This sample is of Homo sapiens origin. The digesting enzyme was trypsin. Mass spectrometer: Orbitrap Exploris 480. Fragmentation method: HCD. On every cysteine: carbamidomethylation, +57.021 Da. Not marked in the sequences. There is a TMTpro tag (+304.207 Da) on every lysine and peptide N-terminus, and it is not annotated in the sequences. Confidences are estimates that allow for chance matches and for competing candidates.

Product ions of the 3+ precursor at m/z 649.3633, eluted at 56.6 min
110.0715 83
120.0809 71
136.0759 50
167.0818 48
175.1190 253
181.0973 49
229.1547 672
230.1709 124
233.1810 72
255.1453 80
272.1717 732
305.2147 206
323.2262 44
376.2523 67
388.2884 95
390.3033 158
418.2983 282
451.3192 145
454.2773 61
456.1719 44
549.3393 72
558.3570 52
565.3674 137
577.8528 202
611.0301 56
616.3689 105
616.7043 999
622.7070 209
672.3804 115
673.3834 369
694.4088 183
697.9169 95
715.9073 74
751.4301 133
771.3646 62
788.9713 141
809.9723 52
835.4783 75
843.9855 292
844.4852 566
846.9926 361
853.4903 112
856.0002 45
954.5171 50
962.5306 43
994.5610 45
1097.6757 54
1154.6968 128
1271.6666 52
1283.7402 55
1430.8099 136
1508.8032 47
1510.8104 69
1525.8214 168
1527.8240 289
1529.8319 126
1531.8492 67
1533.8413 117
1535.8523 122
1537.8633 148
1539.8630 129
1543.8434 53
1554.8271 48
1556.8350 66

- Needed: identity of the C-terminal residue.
  Arginine (R).

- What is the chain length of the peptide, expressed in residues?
  11 amino acid residues.

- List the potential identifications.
  IFEGPNKLS(ph)PR
Assignment confidence: high

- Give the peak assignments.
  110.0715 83 unknown
120.0809 71 imm. F
136.0759 50 unknown
167.0818 48 unknown
175.1190 253 y1
181.0973 49 unknown
229.1547 672 unknown
230.1709 124 unknown
233.1810 72 unknown
255.1453 80 y2-NH3
272.1717 732 y2
305.2147 206 cleaved tag
323.2262 44 unknown
376.2523 67 unknown
388.2884 95 unknown
390.3033 158 a1
418.2983 282 b1
451.3192 145 unknown
454.2773 61 y4-H3PO4
456.1719 44 unknown
549.3393 72 y7-H3PO4(2+)
558.3570 52 unknown
565.3674 137 b2
577.8528 202 y8-H3PO4(2+)
611.0301 56 unknown
616.3689 105 unknown
616.7043 999 precursor-H3PO4(3+)
622.7070 209 unknown
672.3804 115 unknown
673.3834 369 unknown
694.4088 183 b3
697.9169 95 b7(2+)
715.9073 74 y10-H3PO4(2+)
751.4301 133 b4
771.3646 62 unknown
788.9713 141 b9-H3PO4(2+)
809.9723 52 unknown
835.4783 75 unknown
843.9855 292 unknown
844.4852 566 unknown
846.9926 361 unknown
853.4903 112 unknown
856.0002 45 unknown
954.5171 50 unknown
962.5306 43 b6
994.5610 45 unknown
1097.6757 54 y7-H3PO4
1154.6968 128 y8-H3PO4
1271.6666 52 unknown
1283.7402 55 y9-H3PO4
1430.8099 136 y10-H3PO4
1508.8032 47 unknown
1510.8104 69 unknown
1525.8214 168 unknown
1527.8240 289 unknown
1529.8319 126 unknown
1531.8492 67 unknown
1533.8413 117 unknown
1535.8523 122 unknown
1537.8633 148 unknown
1539.8630 129 unknown
1543.8434 53 unknown
1554.8271 48 unknown
1556.8350 66 unknown